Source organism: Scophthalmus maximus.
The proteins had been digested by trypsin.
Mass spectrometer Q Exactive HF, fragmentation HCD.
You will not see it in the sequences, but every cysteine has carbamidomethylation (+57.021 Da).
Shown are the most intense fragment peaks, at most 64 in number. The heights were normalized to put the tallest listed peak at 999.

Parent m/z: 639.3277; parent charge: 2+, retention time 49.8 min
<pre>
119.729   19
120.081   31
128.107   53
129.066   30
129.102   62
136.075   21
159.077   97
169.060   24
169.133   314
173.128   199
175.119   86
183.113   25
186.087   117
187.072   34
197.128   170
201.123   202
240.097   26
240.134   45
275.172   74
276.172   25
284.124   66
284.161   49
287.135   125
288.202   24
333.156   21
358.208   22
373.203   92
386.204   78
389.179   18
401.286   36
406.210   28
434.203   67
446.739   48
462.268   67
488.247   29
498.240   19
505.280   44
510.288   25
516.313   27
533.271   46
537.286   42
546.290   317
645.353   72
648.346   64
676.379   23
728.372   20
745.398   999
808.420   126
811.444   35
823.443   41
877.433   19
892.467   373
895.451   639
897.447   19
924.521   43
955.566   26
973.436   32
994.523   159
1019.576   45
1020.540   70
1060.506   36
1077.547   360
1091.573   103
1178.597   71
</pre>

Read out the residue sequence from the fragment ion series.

With m/z 639.3277 and charge 2+, the precursor has a neutral mass of 1276.641 Da.

y series, read from the C-terminus, starting from water plus a proton (19.018):
y1 175.119: +156.101 = R
y2 288.202: +113.083 = L/I
y3 401.286: +113.084 = L/I
y4 516.313: +115.027 = D
y5 645.353: +129.040 = E
y6 808.420: +163.067 = Y
y7 895.451: +87.031 = S
y8 994.523: +99.072 = V
y9 1091.573: +97.050 = P
Delta (MH+ - last y): 186.08 = maybe W, or A + D, or E + G; order not shown

In the b series, reading runs from the N-terminus and begins at a proton (1.007):
b(n) 187.072: +186.065 = maybe W, or A + D, or E + G; order not shown
b(n) 284.124: +97.052 = P

Putting the steps together: [186.065 Da]PVSYEDLLR. This is not a full sequence. L is written for L/I.

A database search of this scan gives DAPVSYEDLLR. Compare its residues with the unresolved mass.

DA weighs 186.064, for the gap of 186.065.
Peptide mass: 1276.630 Da (calculated).

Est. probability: 0.90
Fragment annotation: 136.075 = Imm-Y; 159.077 = a2; 169.060 = b2-H2O; 175.119 = y1; 187.072 = b2; 284.124 = b3; 284.161 = int. PVS; 288.202 = y2; 401.286 = y3; 516.313 = y4; 537.286 = y9-H2O(2+); 546.290 = y9(2+); 645.353 = y5; 808.420 = y6; 877.433 = y7-H2O; 895.451 = y7; 994.523 = y8; 1091.573 = y9
Likely interfering peptide: VTGQFPWSSLR, charge 2, m/z 639.34; its peaks: 201.123 = b2; 386.204 = b4; 462.268 = y4; 533.271 = b5; 648.346 = y5; 745.398 = y6; 892.467 = y7; 1077.547 = y9; 1178.597 = y10